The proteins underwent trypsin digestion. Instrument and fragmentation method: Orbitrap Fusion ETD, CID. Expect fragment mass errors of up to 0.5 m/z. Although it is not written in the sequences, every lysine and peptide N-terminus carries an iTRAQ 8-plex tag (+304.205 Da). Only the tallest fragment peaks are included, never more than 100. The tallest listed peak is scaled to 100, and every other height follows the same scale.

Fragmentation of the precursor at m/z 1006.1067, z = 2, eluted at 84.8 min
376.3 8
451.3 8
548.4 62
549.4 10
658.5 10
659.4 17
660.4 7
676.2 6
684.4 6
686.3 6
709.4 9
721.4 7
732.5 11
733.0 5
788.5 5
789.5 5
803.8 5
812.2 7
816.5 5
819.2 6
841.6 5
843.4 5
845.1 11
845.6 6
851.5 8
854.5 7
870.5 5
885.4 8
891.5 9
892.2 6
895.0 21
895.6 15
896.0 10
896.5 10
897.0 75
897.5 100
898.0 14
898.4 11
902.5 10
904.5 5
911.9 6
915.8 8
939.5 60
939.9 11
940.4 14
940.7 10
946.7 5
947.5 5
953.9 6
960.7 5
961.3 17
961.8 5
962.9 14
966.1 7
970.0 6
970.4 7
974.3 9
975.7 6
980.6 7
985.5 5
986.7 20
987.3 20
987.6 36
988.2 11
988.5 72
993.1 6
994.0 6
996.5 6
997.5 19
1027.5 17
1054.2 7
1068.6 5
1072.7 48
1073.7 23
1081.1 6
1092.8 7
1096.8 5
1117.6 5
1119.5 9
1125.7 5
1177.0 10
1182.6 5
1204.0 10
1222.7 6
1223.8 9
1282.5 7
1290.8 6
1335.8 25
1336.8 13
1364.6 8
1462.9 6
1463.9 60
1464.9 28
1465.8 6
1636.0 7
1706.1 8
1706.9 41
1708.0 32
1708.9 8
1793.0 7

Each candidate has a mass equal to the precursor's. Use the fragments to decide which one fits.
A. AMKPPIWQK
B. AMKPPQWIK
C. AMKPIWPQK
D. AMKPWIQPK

Selected: D, AMKPWIQPK. Matches among the b and y ions: 6 for A, 6 for B, 8 for C and 13 for D.

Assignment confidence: very strong
Peak assignments: 376.3 is b1, 451.3 is y1, 548.4 is y2, 549.4 is y2+i, 658.5 is y3-H2O, 659.4 is y3-NH3, 660.4 is y3-NH3+i, 732.5 is b7²⁺, 789.5 is y4, 939.5 is b3, 975.7 is y5, 1072.7 is y6, 1073.7 is y6+i, 1222.7 is b5, 1335.8 is b6, 1336.8 is b6+i, 1463.9 is b7, 1464.9 is b7+i, 1636.0 is y8